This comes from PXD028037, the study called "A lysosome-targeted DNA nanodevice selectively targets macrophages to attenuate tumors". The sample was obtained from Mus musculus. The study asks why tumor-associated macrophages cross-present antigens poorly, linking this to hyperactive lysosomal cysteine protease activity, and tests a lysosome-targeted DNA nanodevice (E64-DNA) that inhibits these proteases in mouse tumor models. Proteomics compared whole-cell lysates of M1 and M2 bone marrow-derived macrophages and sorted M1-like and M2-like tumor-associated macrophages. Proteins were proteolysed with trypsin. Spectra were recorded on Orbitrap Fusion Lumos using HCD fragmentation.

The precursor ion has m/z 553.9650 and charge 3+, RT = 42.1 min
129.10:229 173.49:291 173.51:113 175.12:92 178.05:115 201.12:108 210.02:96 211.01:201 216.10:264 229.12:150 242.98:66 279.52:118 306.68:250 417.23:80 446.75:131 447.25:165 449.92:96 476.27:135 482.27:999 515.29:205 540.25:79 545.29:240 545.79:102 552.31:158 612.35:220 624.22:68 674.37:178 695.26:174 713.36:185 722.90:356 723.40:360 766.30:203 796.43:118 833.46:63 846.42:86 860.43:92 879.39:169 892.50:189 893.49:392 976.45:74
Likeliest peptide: TNPPTQKPPSPPVSGR 0.90
Modified residues: none | Monoisotopic mass: 1658.8740 Da | Precursor mass error: -0.5 ppm | Share of listed intensity explained: 52% | Backbone bonds with an ion: 7 of 15 | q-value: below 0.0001
Ions assigned: 175.12 y1, 216.10 b2, 306.68 y6²⁺, 447.25 y9²⁺, 449.92 y13³⁺, 482.27 y14³⁺, 515.29 y5, 552.31 int(PPTQK), 612.35 y6, 674.37 y13²⁺, 722.90 y14²⁺, 723.40 y14²⁺ M+1, 796.43 y8, 893.49 y9